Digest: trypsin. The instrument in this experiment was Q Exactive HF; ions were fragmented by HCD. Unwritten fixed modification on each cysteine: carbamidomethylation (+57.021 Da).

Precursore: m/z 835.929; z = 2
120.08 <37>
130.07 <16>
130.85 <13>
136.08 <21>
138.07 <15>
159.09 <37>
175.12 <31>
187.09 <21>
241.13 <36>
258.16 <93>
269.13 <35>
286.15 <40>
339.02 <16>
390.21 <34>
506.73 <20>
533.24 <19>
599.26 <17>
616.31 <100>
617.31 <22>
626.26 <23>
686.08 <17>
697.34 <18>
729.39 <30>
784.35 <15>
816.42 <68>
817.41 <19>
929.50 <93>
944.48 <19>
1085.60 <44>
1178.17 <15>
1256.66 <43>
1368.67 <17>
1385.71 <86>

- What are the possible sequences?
  WVEGNGVLSLPEGTGR [firm]

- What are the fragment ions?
  175.12: y1+ | 390.21: y4+ | 616.31: y6+ | 729.39: y7+ | 816.42: y8+ | 929.50: y9+ | 1085.60: y11+ | 1256.66: y13+ | 1385.71: y14+ | 286.15: b2+ | 1368.67: y14-NH3+ | 626.26: b6-NH3+ | 258.16: a2+ | 159.09: Imm-W

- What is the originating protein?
  Polyunsaturated fatty acid lipoxygenase ALOX15 (ALOX15, P16050), residues 99 to 114.

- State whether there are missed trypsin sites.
  No, none.

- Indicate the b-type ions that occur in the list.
  b2.

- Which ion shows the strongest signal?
  The peak at m/z 616.31 is the ion y6+, which here means the last 6 residues (PEGTGR), charge 1+.